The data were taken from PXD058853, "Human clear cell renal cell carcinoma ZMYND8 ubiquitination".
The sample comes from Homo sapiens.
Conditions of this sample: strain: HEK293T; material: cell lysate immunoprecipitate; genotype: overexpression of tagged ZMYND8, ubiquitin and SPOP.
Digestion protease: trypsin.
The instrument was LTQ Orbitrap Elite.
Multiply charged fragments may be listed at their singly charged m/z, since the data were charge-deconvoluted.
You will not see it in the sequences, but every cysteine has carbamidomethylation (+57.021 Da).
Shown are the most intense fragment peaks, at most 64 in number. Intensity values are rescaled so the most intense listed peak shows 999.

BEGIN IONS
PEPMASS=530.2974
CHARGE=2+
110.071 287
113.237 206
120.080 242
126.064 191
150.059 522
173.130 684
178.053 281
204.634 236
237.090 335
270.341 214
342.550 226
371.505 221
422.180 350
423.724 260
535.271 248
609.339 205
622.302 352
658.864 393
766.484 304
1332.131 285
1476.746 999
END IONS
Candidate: KPSIAAVVGSM (likely)
Observed mass: 1058.580 Da
Annotated peaks: [(150.059, "y1"), (237.090, "y2"), (766.484, "b8")]